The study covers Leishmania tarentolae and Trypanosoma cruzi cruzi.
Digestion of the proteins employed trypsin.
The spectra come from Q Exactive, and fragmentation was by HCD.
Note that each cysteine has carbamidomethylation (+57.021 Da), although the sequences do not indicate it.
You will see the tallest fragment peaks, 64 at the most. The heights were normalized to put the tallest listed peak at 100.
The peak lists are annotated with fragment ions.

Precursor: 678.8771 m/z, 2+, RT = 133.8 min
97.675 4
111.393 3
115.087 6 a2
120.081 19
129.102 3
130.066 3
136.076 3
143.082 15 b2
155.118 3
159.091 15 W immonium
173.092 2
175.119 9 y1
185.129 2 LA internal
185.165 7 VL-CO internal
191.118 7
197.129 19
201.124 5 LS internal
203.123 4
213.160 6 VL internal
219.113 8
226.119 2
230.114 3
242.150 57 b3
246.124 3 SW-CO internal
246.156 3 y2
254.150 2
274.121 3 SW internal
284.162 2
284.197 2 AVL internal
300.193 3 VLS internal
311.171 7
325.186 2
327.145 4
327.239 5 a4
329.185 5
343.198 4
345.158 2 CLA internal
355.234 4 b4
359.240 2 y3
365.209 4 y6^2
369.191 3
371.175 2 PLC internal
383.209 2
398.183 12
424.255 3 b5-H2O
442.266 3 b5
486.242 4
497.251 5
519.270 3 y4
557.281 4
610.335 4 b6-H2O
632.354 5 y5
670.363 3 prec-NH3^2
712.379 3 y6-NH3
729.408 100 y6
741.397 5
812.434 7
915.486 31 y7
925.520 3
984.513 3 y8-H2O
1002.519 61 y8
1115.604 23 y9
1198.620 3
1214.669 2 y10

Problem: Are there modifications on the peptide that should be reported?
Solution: No modification to report.

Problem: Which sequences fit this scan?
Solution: AAVLSWPLCLAR
Confidence: 99%
Other contenders: none close
Probable co-eluting peptide: FAATANDFSDALAALAHSSR (3+, m/z 679.33): 219.113 b2 | 486.242 y4 | 557.281 y5 | 741.397 y7 | 812.434 y8 | 925.520 y9 | 1198.620 y12